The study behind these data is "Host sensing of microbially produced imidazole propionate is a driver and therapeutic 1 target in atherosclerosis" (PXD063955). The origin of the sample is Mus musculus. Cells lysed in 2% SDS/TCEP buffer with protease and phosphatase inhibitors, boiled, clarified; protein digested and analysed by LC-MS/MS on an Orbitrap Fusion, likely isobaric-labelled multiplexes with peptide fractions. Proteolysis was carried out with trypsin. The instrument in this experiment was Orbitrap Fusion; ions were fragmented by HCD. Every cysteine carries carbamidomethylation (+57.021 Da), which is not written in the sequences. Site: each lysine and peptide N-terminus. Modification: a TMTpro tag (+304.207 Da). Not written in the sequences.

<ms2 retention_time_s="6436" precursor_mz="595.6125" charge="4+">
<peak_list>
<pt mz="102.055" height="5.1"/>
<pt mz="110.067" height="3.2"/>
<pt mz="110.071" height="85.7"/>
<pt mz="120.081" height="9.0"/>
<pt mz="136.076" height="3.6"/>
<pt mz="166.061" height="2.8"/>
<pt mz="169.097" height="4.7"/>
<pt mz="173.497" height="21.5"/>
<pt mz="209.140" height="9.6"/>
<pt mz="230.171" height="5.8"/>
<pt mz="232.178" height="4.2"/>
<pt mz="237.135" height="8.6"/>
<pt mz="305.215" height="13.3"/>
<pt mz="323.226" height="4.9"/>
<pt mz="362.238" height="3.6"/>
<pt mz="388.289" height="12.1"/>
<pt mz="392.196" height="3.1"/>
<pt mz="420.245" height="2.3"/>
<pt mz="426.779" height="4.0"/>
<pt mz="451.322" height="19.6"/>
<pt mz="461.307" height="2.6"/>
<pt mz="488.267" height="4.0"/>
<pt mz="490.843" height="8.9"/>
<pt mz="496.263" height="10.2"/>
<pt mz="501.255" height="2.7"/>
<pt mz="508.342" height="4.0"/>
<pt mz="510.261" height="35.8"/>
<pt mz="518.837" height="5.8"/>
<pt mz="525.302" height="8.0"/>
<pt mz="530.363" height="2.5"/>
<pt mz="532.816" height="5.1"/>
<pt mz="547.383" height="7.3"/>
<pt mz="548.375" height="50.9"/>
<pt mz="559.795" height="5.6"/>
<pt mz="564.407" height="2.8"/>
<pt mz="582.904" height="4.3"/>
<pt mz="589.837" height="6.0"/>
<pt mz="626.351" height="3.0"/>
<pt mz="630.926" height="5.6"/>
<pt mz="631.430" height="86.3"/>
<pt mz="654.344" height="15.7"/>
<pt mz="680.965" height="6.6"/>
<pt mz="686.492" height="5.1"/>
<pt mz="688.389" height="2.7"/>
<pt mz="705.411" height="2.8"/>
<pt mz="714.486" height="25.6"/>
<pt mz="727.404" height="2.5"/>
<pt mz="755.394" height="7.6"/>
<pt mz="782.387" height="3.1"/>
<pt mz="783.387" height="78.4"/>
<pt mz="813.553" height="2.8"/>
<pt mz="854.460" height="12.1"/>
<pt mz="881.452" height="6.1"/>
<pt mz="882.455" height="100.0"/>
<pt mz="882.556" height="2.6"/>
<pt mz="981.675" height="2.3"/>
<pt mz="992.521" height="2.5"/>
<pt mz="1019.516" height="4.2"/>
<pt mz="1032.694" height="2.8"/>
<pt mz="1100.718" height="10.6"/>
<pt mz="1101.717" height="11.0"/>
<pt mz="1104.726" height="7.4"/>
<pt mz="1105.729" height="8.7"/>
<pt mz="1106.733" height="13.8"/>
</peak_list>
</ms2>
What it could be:
* GYEEVHVPALKPK: secure
Mods: only the fixed ones; Molecular formula: C92[13C]21H182N20[15N]6O28; Error: +2.7 ppm; Protein: U5 small nuclear ribonucleoprotein 200 kDa helicase (Snrnp200, Q6P4T2); Taxon: Mus musculus
Peaks accounted for: y1 = 451.32 | y2 = 548.38 | y3^2 = 490.84 | y4^2 = 547.38 | y5^2 = 582.90 | y6^2 = 631.43 | y7^2 = 680.97 | b1 = 362.24 | b2 = 525.30 | b3 = 654.34 | b4 = 783.39 | b5 = 882.46 | b6 = 1019.52 | b6^2 = 510.26 | b7^2 = 559.80 | y2-H2O = 530.36 | b6-H2O^2 = 501.26 | a3 = 626.35 | a4 = 755.39 | a5 = 854.46 | int(PA) = 169.10 | int(VH-CO) = 209.14 | int(VH) = 237.14 | int(PALK) = 714.49 | imm. E = 102.06 | imm. H = 110.07 | imm. Y = 136.08 | whole tag = 305.22